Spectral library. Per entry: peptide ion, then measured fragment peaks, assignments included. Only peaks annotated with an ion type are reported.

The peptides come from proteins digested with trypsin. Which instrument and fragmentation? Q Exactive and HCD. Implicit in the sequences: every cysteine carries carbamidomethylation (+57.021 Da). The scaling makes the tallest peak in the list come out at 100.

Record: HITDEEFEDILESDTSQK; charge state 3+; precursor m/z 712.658
- pk 147.113 14 = y1
- pk 197.128 10 = IT-H2O internal
- pk 199.181 10 = IL-CO internal
- pk 201.123 20 = DI-CO internal
- pk 215.139 14 = IT internal
- pk 223.156 7 = a2
- pk 227.067 9 = DE-H2O internal
- pk 227.175 8 = IL internal
- pk 229.118 13 = DI internal
- pk 243.132 13 = LE internal
- pk 245.076 14 = DE internal
- pk 249.123 11 = EF-CO internal
- pk 251.150 18 = b2
- pk 258.144 10 = y2-NH3
- pk 275.171 10 = y2
- pk 277.118 12 = EF internal
- pk 362.204 14 = y3
- pk 392.145 17 = FED internal
- pk 463.252 17 = y4
- pk 501.210 7 = b8(2+)
- pk 578.278 41 = y5
- pk 596.265 14 = b5
- pk 665.310 56 = y6
- pk 725.308 67 = b6
- pk 776.336 16 = y7-H2O
- pk 794.351 88 = y7
- pk 872.374 35 = b7
- pk 889.433 8 = y8-H2O
- pk 907.436 82 = y8
- pk 1001.420 14 = b8
- pk 1020.518 10 = y9
- pk 1098.443 7 = b9-H2O
- pk 1116.446 100 = b9
- pk 1135.548 13 = y10
- pk 1229.532 30 = b10
Estimated confidence: confident